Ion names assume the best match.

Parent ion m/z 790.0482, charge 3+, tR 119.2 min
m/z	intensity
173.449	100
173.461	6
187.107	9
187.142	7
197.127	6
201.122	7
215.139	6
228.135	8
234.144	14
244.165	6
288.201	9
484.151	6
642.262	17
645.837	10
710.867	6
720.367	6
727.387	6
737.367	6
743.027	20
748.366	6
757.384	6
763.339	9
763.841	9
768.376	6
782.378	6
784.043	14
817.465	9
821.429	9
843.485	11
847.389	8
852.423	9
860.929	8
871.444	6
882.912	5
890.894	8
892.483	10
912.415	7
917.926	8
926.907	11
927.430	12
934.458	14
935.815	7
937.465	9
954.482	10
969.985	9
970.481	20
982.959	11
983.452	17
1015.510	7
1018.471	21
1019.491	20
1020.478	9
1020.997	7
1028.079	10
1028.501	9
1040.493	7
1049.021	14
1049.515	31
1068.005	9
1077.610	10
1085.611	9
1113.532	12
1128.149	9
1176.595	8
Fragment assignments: 234.14 y2 +SK | 843.49 y9 | 1085.61 y11 +LE | 860.93 y17(2+) | 934.46 y18(2+) +F | 969.99 y19(2+) +A | 1049.02 y21(2+) +GT | 1113.53 y22(2+) +E | 852.42 y17-NH3(2+) | 1040.49 y21-NH3(2+) | 784.04 precursor-H2O(3+) | 970.48 y19(2+) iso1 | 1049.52 y21(2+) iso1
Peptide call: AAEGTAFSALNPDLEGPTALAVSK with a calcium ion in place of two protons (+37.947 Da); the site is not settled
Assignment confidence: 40%
Measured neutral mass: 2367.123 Da

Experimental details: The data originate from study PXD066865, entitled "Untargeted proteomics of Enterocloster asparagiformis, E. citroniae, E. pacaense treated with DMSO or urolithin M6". Recorded for this sample: material: cell lysate; treatment: vehicle (DMSO); time: 4 h. The protease here was trypsin. Measurements were performed with Orbitrap Fusion as the instrument.